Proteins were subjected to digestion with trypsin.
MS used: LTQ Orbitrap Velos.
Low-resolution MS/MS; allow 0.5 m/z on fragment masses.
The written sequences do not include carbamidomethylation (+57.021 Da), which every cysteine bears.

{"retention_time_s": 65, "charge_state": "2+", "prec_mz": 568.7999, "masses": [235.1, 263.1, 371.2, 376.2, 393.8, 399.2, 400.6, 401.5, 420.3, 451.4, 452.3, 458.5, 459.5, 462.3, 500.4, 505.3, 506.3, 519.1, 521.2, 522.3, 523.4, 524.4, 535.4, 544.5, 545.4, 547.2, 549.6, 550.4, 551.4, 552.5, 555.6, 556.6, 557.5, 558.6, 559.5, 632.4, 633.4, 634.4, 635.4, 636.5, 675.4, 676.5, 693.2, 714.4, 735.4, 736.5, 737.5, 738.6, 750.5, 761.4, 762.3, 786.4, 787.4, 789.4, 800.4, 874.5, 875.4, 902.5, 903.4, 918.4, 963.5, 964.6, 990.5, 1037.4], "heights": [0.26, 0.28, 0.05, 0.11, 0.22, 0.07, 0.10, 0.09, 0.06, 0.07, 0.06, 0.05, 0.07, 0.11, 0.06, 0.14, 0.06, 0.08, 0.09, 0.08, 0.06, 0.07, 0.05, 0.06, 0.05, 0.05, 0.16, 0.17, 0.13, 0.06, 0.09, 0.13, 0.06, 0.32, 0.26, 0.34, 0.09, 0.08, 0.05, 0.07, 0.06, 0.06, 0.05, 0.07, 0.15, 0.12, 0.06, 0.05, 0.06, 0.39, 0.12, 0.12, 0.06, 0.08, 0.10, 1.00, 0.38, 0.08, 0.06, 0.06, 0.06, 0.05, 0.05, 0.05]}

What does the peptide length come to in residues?
It has 9 residues.

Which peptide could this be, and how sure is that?
VYLEGLWEK (0.99)

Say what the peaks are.
235.1 = a2; 263.1 = b2; 376.2 = b3; 462.3 = y3; 505.3 = b4; 506.3 = b4 isotope; 632.4 = y5; 633.4 = y5 isotope; 675.4 = b6; 761.4 = y6; 762.3 = y6 isotope; 874.5 = y7; 875.4 = y7 isotope; 990.5 = b8; 1037.4 = y8

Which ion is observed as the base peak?
mz=874.5; ion=y7; description=the last 7 residues (LEGLWEK), charge 1+

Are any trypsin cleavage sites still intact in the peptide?
Zero missed sites.

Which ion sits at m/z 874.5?
m/z 874.5 corresponds to y7, i.e. the last 7 residues (LEGLWEK), charge 1+.

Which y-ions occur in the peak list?
y3, y5, y6, y7 and y8.